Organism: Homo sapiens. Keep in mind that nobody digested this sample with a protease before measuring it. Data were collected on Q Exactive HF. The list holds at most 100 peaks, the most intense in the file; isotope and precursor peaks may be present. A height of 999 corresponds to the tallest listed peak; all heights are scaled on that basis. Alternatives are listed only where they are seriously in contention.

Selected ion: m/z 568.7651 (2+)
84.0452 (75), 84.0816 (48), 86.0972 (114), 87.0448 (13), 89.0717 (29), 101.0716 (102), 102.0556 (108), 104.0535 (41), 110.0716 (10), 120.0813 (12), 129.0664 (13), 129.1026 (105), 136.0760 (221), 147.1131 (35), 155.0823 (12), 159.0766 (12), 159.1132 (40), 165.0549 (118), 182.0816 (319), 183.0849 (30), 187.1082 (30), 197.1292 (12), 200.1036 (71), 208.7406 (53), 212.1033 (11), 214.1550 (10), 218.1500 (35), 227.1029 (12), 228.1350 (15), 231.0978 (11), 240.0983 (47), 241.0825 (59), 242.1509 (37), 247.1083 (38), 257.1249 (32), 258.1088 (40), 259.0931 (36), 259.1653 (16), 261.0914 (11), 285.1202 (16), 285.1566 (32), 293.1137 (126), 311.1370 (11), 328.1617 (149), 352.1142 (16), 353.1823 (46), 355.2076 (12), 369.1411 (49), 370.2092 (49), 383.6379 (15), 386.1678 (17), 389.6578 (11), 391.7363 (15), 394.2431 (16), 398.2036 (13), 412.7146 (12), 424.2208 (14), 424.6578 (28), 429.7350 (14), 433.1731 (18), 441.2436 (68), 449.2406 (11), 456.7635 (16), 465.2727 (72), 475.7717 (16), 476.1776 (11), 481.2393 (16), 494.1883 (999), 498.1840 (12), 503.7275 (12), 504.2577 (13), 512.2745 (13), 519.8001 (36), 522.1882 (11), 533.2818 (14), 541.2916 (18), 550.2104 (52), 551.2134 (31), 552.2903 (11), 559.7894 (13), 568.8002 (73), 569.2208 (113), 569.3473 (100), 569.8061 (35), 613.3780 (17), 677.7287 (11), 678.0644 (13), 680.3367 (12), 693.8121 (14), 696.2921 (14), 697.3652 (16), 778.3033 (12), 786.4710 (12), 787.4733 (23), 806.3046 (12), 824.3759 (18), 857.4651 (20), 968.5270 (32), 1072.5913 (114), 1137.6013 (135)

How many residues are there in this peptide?
9 amino acid residues.

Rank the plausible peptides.
AQQLQQEEY [very strong]

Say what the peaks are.
immonium E-H2O: 84.0452
immonium L/I: 86.0972
immonium Q: 101.0716
immonium E: 102.0556
immonium Y: 136.0760
y1: 182.0816
y1 iso1: 183.0849
b2: 200.1036
y2-H2O: 293.1137
b3-NH3: 311.1370
b3: 328.1617
int(QQL): 370.2092
int(QQE): 386.1678
b4-NH3: 424.2208
b4: 441.2436
y4-H2O: 550.2104
y4-H2O iso1: 551.2134
b6-NH3: 680.3367
y5: 696.2921
b6: 697.3652

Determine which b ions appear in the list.
b2, b3, b4 and b6.

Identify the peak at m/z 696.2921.
m/z 696.2921 is y5: the last 5 residues (QQEEY), charge 1+.

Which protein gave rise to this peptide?
Ubiquitin carboxyl-terminal hydrolase MINDY-1 (MINDY1, Q8N5J2), residues 416 to 424.